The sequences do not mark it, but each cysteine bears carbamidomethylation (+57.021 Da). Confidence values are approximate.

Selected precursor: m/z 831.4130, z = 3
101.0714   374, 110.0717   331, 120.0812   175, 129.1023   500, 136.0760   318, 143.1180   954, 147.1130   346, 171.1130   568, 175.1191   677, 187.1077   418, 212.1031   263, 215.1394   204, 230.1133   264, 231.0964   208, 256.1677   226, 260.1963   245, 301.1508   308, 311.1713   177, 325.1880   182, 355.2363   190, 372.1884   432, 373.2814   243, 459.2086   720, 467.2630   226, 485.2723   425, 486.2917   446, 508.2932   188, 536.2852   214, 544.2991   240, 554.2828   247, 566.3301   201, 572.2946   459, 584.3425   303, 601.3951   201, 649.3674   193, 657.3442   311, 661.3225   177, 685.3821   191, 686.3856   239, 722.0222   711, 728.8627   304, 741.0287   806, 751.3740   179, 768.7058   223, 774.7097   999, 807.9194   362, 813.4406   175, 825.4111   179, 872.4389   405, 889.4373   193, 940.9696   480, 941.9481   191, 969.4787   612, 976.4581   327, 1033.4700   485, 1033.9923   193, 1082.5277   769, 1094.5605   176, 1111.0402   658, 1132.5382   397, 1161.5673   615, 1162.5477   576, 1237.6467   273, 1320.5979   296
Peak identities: 175.1191 y1+ +R, 751.3740 y13++, 807.9194 y14++ +L, 872.4389 y15++ +E, 940.9696 y16++ +H, 969.4787 y17++ +G, 1033.9923 y18++ +E, 1082.5277 y19++ +P, 1111.0402 y20++ +G, 741.0287 y20+++, 1161.5673 y21++ +T, 774.7097 y21+++, 171.1130 b2+ +GI, 311.1713 b4-H2O+, 143.1180 a2+, 825.4111 precursor-H2O+++, 110.0717 immonium H
Plausible peptides:
  GITGPEGHELCRPEAVEAEATLR	90%
Modifications: only the fixed ones | Elemental formula: C104H170N32O37S | Theoretical neutral mass: 2491.2125 Da | Share of listed intensity explained: 39% | Cleavages seen: 10 of 22 | Neutral mass: 2491.217 Da | Stretches of unproven order: G1-I2, C11-L22

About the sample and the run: The sample was obtained from Homo sapiens. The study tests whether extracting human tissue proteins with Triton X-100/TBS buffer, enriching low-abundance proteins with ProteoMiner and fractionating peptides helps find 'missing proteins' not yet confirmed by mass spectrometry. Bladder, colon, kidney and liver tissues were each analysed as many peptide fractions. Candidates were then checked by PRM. The sample: material: liver tissue; method: LC-MS/MS, Q Exactive HF. Tandem mass spectra were obtained by HCD.